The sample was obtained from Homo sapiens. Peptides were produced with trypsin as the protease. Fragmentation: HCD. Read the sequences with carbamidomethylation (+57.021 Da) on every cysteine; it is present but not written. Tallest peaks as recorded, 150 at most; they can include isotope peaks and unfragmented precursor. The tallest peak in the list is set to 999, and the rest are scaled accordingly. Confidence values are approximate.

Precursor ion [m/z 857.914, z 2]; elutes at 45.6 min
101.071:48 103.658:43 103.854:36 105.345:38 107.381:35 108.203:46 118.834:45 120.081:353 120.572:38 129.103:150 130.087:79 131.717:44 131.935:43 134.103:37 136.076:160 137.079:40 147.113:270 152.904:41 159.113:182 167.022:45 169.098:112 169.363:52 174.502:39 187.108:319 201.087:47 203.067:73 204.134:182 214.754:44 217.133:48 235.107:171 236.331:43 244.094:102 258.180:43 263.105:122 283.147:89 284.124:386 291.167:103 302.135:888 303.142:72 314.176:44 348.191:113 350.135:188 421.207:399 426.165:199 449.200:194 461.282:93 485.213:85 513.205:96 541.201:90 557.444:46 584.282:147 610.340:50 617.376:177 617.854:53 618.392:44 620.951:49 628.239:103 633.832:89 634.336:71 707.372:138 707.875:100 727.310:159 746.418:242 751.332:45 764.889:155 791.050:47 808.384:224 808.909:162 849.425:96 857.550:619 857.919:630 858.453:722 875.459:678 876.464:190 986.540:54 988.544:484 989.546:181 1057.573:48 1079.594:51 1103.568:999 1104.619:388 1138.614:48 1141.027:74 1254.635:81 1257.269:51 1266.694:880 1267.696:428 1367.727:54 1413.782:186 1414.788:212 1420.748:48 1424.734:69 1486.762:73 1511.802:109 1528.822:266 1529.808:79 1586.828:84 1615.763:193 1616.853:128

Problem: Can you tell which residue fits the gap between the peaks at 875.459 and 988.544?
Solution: Delta = 113.085; match: leucine or isoleucine (L/I) (residue mass 113.084).

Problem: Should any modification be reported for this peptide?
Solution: No modification to report.

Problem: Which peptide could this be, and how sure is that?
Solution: VSDFYDIEERLGSGK
Estimated confidence: 99%

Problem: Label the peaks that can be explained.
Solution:
1103.568  y10
302.135  b3
875.459  y8
857.919  p++
988.544  y9
421.207  a4
284.124  b3-H2O
120.081  imm. F
187.108  b2
147.113  y1
746.418  y7
808.384  y14++
426.165  internal DFY
449.200  b4
1615.763  y14
876.464  y8 M+1
350.135  internal SDF
204.134  y2
159.113  a2
989.546  y9 M+1
617.376  y6
235.107  internal DF-CO
136.076  imm. Y
129.103  y1-H2O
263.105  internal DF
348.191  y4
169.098  b2-H2O
291.167  y3
130.087  y1-NH3
203.067  internal SD
137.079  imm. Y M+1

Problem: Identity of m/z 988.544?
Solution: The peak at m/z 988.544 comes from y9, that is, the last 9 residues (IEERLGSGK), charge 1+.

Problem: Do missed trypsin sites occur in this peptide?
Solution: Total missed: 1 (after R10).